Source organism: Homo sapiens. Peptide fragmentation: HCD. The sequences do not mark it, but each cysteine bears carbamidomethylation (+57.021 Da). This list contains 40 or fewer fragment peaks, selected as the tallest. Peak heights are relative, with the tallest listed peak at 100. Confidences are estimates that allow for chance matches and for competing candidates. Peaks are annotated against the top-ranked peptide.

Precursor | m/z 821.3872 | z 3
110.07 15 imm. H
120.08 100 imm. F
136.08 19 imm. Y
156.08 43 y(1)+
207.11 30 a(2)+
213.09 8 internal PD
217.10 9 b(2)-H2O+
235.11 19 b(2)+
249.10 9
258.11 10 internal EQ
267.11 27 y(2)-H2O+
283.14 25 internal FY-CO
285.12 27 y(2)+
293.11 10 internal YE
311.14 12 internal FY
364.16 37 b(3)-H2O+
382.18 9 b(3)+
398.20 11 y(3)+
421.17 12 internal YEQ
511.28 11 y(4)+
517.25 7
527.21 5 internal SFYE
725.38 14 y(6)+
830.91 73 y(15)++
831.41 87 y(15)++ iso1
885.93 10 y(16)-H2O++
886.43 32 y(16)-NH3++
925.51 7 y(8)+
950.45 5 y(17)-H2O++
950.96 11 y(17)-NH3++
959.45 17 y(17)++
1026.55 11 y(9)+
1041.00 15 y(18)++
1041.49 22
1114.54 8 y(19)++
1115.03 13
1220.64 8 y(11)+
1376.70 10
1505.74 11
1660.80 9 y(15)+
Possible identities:
- FSFYEQPDVEGHTSIVDLIEH	99%
PTMs: none; Chemical formula: C112H160N26O37; Precursor error: -1.6 ppm; Matched intensity: 91%; Bond coverage: 12 of 20; Source protein: Suppressor of cytokine signaling 6 (SOCS6, O14544); Position in protein: 440-460; Taxon: Homo sapiens; Measured neutral mass: 2461.140 Da; Order not shown by the fragments: F1-S2, E5-Q6, P7-E10, G11-H12, S14-I15, V16-D17